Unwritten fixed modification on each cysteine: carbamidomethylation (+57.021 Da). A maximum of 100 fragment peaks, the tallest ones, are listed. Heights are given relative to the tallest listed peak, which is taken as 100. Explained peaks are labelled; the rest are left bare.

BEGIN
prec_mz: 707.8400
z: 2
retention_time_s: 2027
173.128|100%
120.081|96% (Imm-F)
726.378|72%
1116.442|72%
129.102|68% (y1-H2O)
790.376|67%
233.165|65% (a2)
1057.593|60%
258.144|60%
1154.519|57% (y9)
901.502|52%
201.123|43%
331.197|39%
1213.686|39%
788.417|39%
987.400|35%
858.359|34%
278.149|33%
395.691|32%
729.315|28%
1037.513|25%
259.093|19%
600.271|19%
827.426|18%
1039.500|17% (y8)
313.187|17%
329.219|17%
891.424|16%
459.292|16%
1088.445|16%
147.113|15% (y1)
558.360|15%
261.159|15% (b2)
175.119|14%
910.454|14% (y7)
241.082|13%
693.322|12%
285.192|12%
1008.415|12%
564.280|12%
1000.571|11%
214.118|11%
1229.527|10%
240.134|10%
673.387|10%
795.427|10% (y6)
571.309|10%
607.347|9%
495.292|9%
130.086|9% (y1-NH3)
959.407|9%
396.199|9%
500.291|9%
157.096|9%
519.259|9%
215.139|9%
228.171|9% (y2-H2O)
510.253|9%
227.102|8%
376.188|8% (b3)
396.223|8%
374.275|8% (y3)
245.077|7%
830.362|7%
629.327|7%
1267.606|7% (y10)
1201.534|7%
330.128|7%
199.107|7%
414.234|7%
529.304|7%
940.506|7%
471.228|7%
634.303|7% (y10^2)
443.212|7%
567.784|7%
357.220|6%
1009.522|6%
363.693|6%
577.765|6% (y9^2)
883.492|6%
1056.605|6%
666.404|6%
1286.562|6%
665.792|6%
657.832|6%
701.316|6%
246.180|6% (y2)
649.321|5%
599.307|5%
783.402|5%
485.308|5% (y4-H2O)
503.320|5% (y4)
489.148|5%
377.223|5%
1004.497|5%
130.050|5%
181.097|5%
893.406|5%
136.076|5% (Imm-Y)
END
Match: FLDEDEYEKVK
Probability: 99%
Modified residues: none | Chemical formula: C64H95N13O23 | Theoretical neutral mass: 1413.6664 Da | Precursor error: -0.7 ppm | Matched intensity: 23% | Bond coverage: 9 of 10 | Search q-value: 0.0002 | Order not shown by the fragments: E6-Y7
Looks chimeric with: RAENEEEEELTPELM[Oxidation]ER (3+), giving y1 175.119, b4 471.228, y4 564.280, b5 600.271, y5 693.322, b6 729.315, y6 790.376, b7 858.359, y7 891.424, b8 987.400, b9 1116.442, b10 1229.527

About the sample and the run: Protein cleavage by trypsin. Instrument: Orbitrap Exploris 480 (fragmentation by HCD).